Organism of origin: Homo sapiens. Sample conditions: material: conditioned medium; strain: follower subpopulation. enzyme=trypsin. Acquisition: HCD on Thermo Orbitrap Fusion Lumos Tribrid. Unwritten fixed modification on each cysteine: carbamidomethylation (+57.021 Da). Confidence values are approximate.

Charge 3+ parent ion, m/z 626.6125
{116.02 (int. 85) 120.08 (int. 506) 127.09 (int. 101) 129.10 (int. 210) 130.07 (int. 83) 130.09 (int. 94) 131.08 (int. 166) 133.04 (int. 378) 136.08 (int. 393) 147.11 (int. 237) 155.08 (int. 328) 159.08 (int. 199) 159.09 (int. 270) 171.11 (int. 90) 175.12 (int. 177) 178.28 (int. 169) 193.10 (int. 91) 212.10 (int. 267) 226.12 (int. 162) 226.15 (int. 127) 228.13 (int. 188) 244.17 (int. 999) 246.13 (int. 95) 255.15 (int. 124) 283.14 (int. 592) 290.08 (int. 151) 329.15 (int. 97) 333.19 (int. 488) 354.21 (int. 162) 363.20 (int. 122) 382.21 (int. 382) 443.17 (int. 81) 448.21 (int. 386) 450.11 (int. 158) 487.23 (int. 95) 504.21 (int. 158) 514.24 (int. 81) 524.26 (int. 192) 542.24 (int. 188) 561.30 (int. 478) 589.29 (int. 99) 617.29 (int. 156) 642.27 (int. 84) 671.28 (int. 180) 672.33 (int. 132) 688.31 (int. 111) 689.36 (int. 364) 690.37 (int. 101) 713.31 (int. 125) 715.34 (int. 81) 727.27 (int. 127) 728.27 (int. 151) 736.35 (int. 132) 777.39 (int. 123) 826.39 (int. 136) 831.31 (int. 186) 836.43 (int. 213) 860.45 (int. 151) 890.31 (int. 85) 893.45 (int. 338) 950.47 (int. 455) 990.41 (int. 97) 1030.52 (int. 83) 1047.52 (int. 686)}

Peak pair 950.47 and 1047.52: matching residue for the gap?
Observed difference: 97.05. Matching residue: proline (P). Residue mass: 97.05.

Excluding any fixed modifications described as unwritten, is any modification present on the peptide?
Negative.

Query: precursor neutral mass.
In daltons, 1876.816, from (m/z − 1.00728) × 3.

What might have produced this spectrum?
PGGAVCECPGGFQLDASR
Est. probability: 0.99

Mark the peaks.
175.12: y1, 333.19: y3, 448.21: y4, 561.30: y5, 689.36: y6, 836.43: y7, 893.45: y8, 950.47: y9, 1047.52: y10, 524.26: y10(2+), 155.08: b2, 212.10: b3, 283.14: b4, 382.21: b5, 542.24: b6, 671.28: b7, 831.31: b8, 672.33: y6-NH3, 127.09: a2, 255.15: a4, 354.21: a5, 514.24: a6, 131.08: int(AS-CO), 159.08: int(AS), 171.11: int(AV), 228.13: int(GAV), 290.08: int(CE), 450.11: int(CEC), 487.23: int(PGGFQ), 120.08: F immonium, 133.04: C(cam) immonium